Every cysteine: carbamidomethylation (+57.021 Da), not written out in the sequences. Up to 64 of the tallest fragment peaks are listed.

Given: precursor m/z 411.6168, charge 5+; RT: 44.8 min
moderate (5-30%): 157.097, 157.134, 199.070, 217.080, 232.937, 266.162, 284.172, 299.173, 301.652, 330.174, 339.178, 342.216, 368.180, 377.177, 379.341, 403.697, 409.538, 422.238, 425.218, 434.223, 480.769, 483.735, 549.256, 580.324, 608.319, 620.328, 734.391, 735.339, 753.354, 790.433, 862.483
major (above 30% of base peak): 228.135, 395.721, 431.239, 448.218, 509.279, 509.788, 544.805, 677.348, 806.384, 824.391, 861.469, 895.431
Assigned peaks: 284.172 (y2), 620.328 (y5), 677.348 (y6), 339.178 (y6 2+), 790.433 (y7), 395.721 (y7 2+), 861.469 (y8), 431.239 (y8 2+), 480.769 (y9 2+), 509.279 (y10 2+), 544.805 (y11 2+), 580.324 (y12 2+), 608.319 (b7), 824.391 (b9), 895.431 (b10), 448.218 (b10 2+), 483.735 (b11 2+), 266.162 (y2-H2O), 806.384 (b9-H2O), 403.697 (b9-H2O 2+), 157.097 (int(GV)), 199.070 (int(SE-H2O)), 217.080 (int(SE)), 228.135 (int(AGV)), 299.173 (int(AAGV))
Peptide matches:
1. AAGGHTLSEAAAGVALGHQAHK - secure
Molecular formula: C87H140N30O28
Explained intensity: 74%
Cleavages seen: 11 of 21
Source protein: Glycine zipper domain-containing protein (RvY_10343-1, A0A1D1VCG1)
Location: 118-139
Organism: Ramazzottius varieornatus
Stretches of unproven order: A1-L7, S8-E9, H18-A20, H21-K22

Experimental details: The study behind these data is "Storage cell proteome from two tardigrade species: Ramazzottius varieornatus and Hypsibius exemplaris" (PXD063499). Organisms in this study: Ramazzottius varieornatus and Hypsibius exemplaris. Sample conditions: material: storage cells; treatment: starved 48 h. The proteins underwent trypsin digestion. Instrument and fragmentation method: Orbitrap Exploris 480, HCD.